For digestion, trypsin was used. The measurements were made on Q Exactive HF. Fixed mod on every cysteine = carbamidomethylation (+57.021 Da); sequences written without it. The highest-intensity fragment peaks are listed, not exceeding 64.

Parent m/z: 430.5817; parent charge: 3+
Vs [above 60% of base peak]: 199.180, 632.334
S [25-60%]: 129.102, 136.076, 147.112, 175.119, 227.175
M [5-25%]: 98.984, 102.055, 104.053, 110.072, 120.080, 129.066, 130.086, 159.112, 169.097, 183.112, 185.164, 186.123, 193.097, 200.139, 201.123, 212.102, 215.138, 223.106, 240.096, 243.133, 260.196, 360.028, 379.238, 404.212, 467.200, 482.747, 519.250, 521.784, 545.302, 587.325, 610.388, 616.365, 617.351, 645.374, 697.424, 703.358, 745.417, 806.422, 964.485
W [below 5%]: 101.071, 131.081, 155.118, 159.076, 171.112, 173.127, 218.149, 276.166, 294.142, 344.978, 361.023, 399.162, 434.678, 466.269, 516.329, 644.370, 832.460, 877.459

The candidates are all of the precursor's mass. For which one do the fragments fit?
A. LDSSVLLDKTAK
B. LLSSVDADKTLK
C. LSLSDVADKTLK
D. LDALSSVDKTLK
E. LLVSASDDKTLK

The peptide is LLVSASDDKTLK (E). Matched fragment ions of the b and y series: 2 for A, 3 for B, 4 for C, 2 for D and 7 for E.

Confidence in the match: 99%
Fragment annotation:
129.10 → y1-H2O
130.09 → y1-NH3
147.11 → y1
199.18 → a2
227.18 → b2
260.20 → y2
482.75 → y9²⁺
806.42 → y7
877.46 → y8
964.49 → y9